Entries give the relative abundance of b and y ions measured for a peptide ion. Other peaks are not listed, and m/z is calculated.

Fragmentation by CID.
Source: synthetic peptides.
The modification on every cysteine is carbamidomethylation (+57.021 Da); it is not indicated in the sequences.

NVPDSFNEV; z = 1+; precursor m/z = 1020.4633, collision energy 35
595.272	10	y5
660.299	30	b6
774.342	20	b7
807.352	999	y7
903.384	120	b8
906.420	20	y8

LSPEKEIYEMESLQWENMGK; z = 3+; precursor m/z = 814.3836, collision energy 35
335.175	64	y3
427.219	64	b4
446.703	64	y7++
449.218	226	y4
480.755	32	b8++
503.245	64	y8++
545.277	64	b9++
546.761	32	y9++
555.314	32	b5
578.260	354	y5
610.797	129	b10++
611.282	64	y10++
675.318	419	b11++
676.802	97	y11++
684.356	161	b6
718.834	516	b12++
741.324	226	y12++
764.340	999	y6
775.376	483	b13++
797.440	870	b7
839.406	483	b14++
879.397	32	y14++
892.398	612	y7
932.445	387	b15++
943.919	129	y15++
960.504	97	b8
996.967	741	b16++
1005.482	161	y8
1007.966	64	y16++
1053.988	322	b17++
1072.487	129	y17++
1089.546	161	b9
1092.514	290	y9
1119.508	580	b18++
1121.014	548	y18++
1148.019	129	b19++
1164.530	64	y19++
1221.557	97	y10
1349.629	64	b11
1352.597	64	y11
1436.661	64	b12
1549.745	32	b13

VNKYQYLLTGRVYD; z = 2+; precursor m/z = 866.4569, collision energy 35
297.108	20	y2
342.214	60	b3
396.177	10	y3
412.219	10	y7++
455.245	40	b7++
468.761	30	y8++
505.277	250	b4
550.293	20	y9++
552.278	100	y4
562.311	80	b9++
590.822	30	b10++
609.299	589	y5
614.322	20	y10++
633.336	110	b5
668.872	460	b11++
695.854	140	y11++
710.347	999	y6
718.406	769	b12++
759.901	639	y12++
796.399	210	b6
799.938	809	b13++
816.923	340	y13++
823.431	769	y7
909.483	250	b7
936.515	480	y8
1022.567	390	b8
1099.578	629	y9
1123.615	230	b9
1180.636	50	b10
1227.637	500	y10
1336.737	110	b11
1390.700	559	y11
1435.806	30	b12
1518.795	60	y12

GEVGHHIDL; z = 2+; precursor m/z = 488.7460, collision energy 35
187.071	110	b2
247.129	170	y2
286.140	40	b3
343.161	30	b4
346.180	20	y6++
360.213	30	y3
365.685	130	b7++
395.714	519	y7++
423.199	999	b8++
460.235	20	y8++
480.220	140	b5
497.272	60	y4
617.279	130	b6
634.331	60	y5
691.352	280	y6
730.363	280	b7
790.421	150	y7
845.390	50	b8

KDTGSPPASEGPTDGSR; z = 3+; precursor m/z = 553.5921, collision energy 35
175.119	20	y1
244.129	20	b2
262.151	30	y2
316.654	689	y6++
319.172	160	y3
342.172	50	b7++
345.177	390	b3
377.690	70	b8++
402.198	30	b4
409.686	140	y8++
421.206	130	b9++
434.199	170	y4
453.202	300	y9++
485.727	569	b10++
489.230	470	b5
514.238	999	b11++
535.247	280	y5
537.247	70	y11++
562.765	20	b12++
585.773	549	y12++
586.283	340	b6
613.288	100	b13++
629.289	20	y13++
632.300	969	y6
657.800	20	y14++
670.802	100	b14++
683.336	10	b7
689.321	739	y7
699.313	50	b15++
708.323	10	y15++
742.829	30	b16++
754.373	280	b8
765.837	10	y16++
818.364	80	y8
841.405	140	b9
905.396	70	y9
970.448	270	b10
976.433	20	y10
1027.469	250	b11

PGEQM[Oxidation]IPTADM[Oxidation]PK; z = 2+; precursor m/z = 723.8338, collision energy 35
244.166	65	y2
284.124	65	b3
391.201	174	y3
412.183	87	b4
506.228	43	y4
559.218	87	b5
577.265	43	y5
582.275	22	y10++
672.302	413	b6
678.313	43	y6
775.365	999	y7
870.403	22	b8
888.450	174	y8
941.440	22	b9
1035.485	109	y9
1056.467	282	b10
1203.502	65	b11

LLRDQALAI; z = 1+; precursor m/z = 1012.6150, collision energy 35
383.277	70	b3
498.303	210	b4
626.362	40	b5
697.399	50	b6
786.447	60	y7
810.483	100	b7
881.520	250	b8
899.531	999	y8

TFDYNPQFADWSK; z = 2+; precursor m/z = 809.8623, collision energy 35
249.123	30	b2
364.150	130	b3
420.224	60	y3
489.738	10	y8++
527.214	50	b4
535.251	110	y4
546.759	10	y9++
606.288	160	y5
641.257	180	b5
685.804	20	y11++
738.309	10	b6
753.357	130	y6
759.338	20	y12++
866.368	30	b7
881.415	30	y7
978.468	999	y8
1013.436	50	b8
1084.473	50	b9
1092.511	300	y9
1199.500	40	b10
1255.574	100	y10
1370.601	170	y11
1385.580	30	b11
1472.612	10	b12

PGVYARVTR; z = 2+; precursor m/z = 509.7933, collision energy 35
155.081	120	b2
175.119	170	y1
254.150	170	b3
266.172	10	y4++
276.167	50	y2
301.690	20	y5++
372.214	30	b7++
375.235	120	y3
383.222	90	y6++
417.213	70	b4
422.737	100	b8++
432.756	80	y7++
461.267	190	y8++
488.250	999	b5
531.336	30	y4
602.373	90	y5
644.352	110	b6
743.420	100	b7
765.437	80	y6
844.468	270	b8
864.505	20	y7
921.526	30	y8

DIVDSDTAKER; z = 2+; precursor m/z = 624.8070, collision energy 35
229.118	190	b2
302.674	30	y5++
304.162	60	y2
328.187	70	b3
403.704	190	y7++
432.257	80	y3
443.214	70	b4
461.217	220	y8++
503.294	80	y4
510.751	999	y9++
530.246	30	b5
567.293	280	y10++
604.341	230	y5
645.273	20	b6
719.368	120	y6
746.320	30	b7
806.400	360	y7
817.357	20	b8
921.427	569	y8
945.452	10	b9
1020.496	260	y9
1074.495	70	b10

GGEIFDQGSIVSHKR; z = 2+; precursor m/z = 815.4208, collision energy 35
244.093	30	b3
303.214	50	y2
357.177	60	b4
440.273	120	y3
442.259	30	y8++
504.245	60	b5
506.288	90	y9++
527.305	539	y4
563.802	100	y10++
619.272	140	b6
626.373	370	y5
637.336	320	y11++
664.318	10	b13++
693.878	370	y12++
739.457	190	y6
747.331	50	b7
758.399	130	y13++
786.910	30	y14++
826.489	170	y7
883.511	759	y8
891.384	20	b9
1004.468	30	b10
1011.569	999	y9
1103.537	50	b11
1126.596	450	y10
1190.569	20	b12
1273.665	330	y11
1327.628	60	b13
1386.749	10	y12
1455.723	210	b14

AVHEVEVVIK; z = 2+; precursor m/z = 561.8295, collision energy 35
260.197	20	y2
308.172	50	b3
359.265	10	y3
437.214	40	b4
458.334	50	y4
476.777	999	y8++
488.777	30	b9++
526.311	90	y9++
536.283	50	b5
587.376	40	y5
665.325	30	b6
686.445	110	y6
764.394	40	b7
815.487	160	y7
863.462	50	b8
952.546	50	y8
976.546	20	b9

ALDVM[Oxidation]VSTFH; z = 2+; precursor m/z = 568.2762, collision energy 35
185.128	217	b2
300.155	543	b3
303.145	76	y2
369.168	119	y6++
399.224	282	b4
404.193	847	y3
418.702	76	y7++
476.216	532	y8++
491.225	879	y4
532.758	185	y9++
546.259	402	b5
590.293	500	y5
645.328	543	b6
732.360	597	b7
737.329	988	y6
833.407	43	b8
836.397	348	y7
951.424	999	y8
980.476	54	b9